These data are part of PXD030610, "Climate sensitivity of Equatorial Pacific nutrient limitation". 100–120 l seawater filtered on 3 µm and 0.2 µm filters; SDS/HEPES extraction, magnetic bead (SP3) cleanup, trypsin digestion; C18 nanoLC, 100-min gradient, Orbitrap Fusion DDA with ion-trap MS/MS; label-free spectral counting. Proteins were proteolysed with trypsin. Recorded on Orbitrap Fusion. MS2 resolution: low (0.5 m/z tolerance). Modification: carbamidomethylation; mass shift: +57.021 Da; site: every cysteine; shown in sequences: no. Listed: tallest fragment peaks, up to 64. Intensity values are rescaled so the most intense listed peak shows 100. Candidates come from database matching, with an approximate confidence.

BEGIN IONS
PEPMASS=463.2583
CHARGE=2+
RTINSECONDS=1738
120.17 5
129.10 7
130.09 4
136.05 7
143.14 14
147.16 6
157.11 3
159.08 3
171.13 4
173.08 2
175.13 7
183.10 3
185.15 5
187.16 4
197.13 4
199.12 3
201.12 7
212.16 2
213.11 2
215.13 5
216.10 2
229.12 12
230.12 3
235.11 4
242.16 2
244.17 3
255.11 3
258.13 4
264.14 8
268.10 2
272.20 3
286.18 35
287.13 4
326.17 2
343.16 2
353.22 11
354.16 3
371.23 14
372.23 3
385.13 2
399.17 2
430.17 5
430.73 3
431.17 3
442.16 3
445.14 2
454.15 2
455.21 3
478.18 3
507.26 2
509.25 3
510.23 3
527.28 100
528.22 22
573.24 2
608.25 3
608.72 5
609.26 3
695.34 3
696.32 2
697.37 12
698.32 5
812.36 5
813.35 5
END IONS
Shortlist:
1. LDGIPSAPR (confident)
Mods: none; Formula: C40H68N12O13; Calculated mass: 924.5029 Da; Precursor mass error: -0.9 ppm; Observed mass: 924.502 Da
Identified fragments:
mz,ion
527.28,y5
286.18,b3
528.22,y5 13C
371.23,a4
697.37,y7
229.12,b2
175.13,y1
201.12,a2
698.32,y7 13C
430.17,y4
812.36,y8
258.13,a3
272.20,y2
510.23,y5-17
478.18,b5-18
157.11,y1-18
509.25,y5-18
399.17,b4
326.17,y3-17
343.16,y3
268.10,b3-18